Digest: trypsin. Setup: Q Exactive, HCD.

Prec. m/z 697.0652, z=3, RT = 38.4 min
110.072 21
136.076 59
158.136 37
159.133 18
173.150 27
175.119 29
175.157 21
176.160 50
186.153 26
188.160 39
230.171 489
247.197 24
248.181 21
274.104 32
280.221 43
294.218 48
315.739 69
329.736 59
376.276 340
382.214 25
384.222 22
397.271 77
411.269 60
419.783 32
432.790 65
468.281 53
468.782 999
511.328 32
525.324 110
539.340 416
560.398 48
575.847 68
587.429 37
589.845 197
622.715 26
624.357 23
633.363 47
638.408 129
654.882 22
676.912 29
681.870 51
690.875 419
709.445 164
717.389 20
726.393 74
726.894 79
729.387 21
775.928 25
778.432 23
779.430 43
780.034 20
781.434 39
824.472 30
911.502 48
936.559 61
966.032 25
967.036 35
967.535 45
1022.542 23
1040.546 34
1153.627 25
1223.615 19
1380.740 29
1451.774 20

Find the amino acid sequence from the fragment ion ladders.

Neutral mass 2088.174 Da (precursor m/z 697.0652, 3+).

y series, read from the C-terminus, beginning at water plus a proton (19.018):
y1 376.276: +357.258 = K(+229.16)
y2 539.340: +163.064 = Y
y3 638.408: +99.068 = V
y4 709.445: +71.037 = A
y5 824.472: +115.027 = D
y6 911.502: +87.030 = S
y7 1040.546: +129.044 = maybe E
y8 1153.627: +113.081 = L/I
Mass difference, last y ion to MH+: 935.55 = a gap, not read here

Beginning at a proton (1.007), read the b ions from the N-terminus:
b1 587.429: +586.422 = K(+229.16) with the terminal +229.16
b 936.559: +349.130 = a gap (could be W + Y, in either order)
b 1380.740: +444.181 = a gap, not read here
b 1451.774: +71.034 = A
Last b -> MH+ - H2O (whole peptide): 619.40 = a gap, not read here

Putting the steps together: (tmt)-K(tmt){349.130}L{129.044}SDAVYK(tmt). This is not a full sequence. L = Leu or Ile.

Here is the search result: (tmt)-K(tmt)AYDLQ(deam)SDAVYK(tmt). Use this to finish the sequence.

The gap of 349.130 is AYD, calculated 349.127.
The gap of 129.044 is Q(deam), calculated 129.043.
Total: 2088.171 Da calculated, 2088.174 Da from the precursor.

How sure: firm, 99%
Fragment ions: b4++ (468.782), cleaved tag (230.171), b8++ (690.875), y2+ (539.340), y1+ (376.276), b6++ (589.845), y4+ (709.445), y3+ (638.408), b5++ (525.324), b9++ M+1 (726.894), b9++ (726.393), b4+ (936.559), b3++ (411.269), b2++ (329.736), Imm-Y (136.076), b8-H2O++ (681.870), b1++ (294.218), y6+ (911.502), b7++ (633.363), b1+ (587.429), y7+ (1040.546), int(SDA) (274.104), y5+ (824.472), b8+ (1380.740), y8+ (1153.627), b10++ (775.928), b7-H2O++ (624.357), y7-H2O+ (1022.542), b9+ (1451.774), b9-H2O++ (717.389)